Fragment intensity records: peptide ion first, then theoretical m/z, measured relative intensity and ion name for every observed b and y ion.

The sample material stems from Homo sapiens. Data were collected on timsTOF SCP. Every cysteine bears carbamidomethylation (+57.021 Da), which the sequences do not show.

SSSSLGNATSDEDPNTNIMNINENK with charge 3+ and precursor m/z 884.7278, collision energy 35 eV
mz[462.219]=38.6 "b5",
mz[504.241]=48.1 "y4",
mz[545.271]=49.4 "y9^2+",
mz[595.795]=77.8 "y10^2+",
mz[617.325]=46.8 "y5",
mz[633.284]=41.8 "b7",
mz[701.343]=62.6 "y12^2+",
mz[704.321]=27.9 "b8",
mz[731.368]=35.4 "y6",
mz[805.369]=65.2 "b9",
mz[862.409]=100.0 "y7",
mz[892.401]=60.7 "b10",
mz[924.407]=50.0 "y16^2+",
mz[975.493]=67.7 "y8",
mz[1089.536]=50.6 "y9",
mz[1095.982]=61.4 "y20^2+"

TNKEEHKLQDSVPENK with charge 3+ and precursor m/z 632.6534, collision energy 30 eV
mz[244.129]=50.5 "y4^2+",
mz[261.156]=44.4 "y2",
mz[344.193]=40.0 "b3",
mz[390.198]=43.9 "y3",
mz[434.220]=100.0 "b7^2+",
mz[458.722]=57.2 "y8^2+",
mz[473.235]=53.3 "b4",
mz[487.251]=46.1 "y4",
mz[490.762]=86.7 "b8^2+",
mz[579.312]=63.3 "y10^2+",
mz[586.320]=43.9 "y5",
mz[602.278]=33.3 "b5",
mz[612.304]=98.9 "b10^2+",
mz[647.841]=85.0 "y11^2+",
mz[655.820]=65.0 "b11^2+",
mz[673.352]=50.5 "y6",
mz[705.355]=52.8 "b12^2+",
mz[712.362]=48.9 "y12^2+",
mz[776.884]=65.0 "y13^2+",
mz[788.378]=6.1 "y7",
mz[818.402]=56.7 "b14^2+",
mz[840.931]=78.9 "y14^2+",
mz[867.432]=30.0 "b7",
mz[875.424]=66.1 "b15^2+",
mz[916.437]=57.8 "y8",
mz[1157.616]=37.2 "y10"

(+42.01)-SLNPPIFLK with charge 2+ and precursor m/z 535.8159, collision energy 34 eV
mz[407.265]=100.0 "y3",
mz[520.349]=70.0 "y4",
mz[617.402]=42.2 "y5",
mz[714.455]=71.1 "y6",
mz[828.498]=57.8 "y7"